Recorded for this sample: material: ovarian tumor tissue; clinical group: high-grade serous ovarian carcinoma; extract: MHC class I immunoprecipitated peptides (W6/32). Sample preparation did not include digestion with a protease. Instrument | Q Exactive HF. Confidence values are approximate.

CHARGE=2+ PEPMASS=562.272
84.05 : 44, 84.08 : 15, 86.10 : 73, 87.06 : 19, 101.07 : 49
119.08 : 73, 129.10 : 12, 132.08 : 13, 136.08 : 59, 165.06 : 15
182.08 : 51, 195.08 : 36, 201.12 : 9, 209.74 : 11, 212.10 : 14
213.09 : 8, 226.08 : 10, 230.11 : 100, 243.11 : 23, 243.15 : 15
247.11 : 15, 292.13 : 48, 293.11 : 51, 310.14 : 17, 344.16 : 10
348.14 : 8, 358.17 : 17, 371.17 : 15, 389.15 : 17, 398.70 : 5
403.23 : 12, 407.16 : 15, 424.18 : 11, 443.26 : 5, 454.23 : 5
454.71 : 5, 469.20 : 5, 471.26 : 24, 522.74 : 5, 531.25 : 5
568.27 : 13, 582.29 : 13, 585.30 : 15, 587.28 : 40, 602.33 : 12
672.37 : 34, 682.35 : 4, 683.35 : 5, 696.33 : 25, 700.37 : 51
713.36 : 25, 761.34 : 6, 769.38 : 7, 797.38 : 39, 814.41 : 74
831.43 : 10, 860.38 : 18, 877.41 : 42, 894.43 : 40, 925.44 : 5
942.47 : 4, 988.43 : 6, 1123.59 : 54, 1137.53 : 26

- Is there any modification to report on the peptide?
  Negative.

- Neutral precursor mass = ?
  Subtract 1.00728 from the m/z and multiply the result by 2: 1122.529 Da.

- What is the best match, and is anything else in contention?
  TQNKDINQY
Chance of being right: 0.99

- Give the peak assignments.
  84.05 imm Q-NH3 | 84.08 imm K-NH3 | 86.10 imm L/I | 87.06 imm N | 101.07 imm Q | 136.08 imm Y | 182.08 y1 | 212.10 b2-H2O | 213.09 b2-NH3 | 230.11 b2 | 243.11 internal QN | 243.15 internal NK | 292.13 y2-H2O | 293.11 y2-NH3 | 310.14 y2 | 344.16 b3 | 358.17 internal NKD | 398.70 b7-H2O^2 | 407.16 y3-NH3 | 424.18 y3 | 471.26 internal NKDI | 587.28 b5 | 672.37 a6 | 682.35 b6-H2O | 700.37 b6 | 797.38 b7-NH3 | 814.41 b7 | 877.41 y7-NH3 | 894.43 y7 | 925.44 b8-NH3 | 942.47 b8

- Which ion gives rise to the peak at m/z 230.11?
  m/z 230.11, ion b2, the first 2 residues (TQ), charge 1+.

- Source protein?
  Zinc finger MIZ domain-containing protein 1 (ZMIZ1, Q9ULJ6), residues 309 to 317.

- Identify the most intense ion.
  Ion: b2. m/z: 230.11. Corresponds to the first 2 residues (TQ), charge 1+.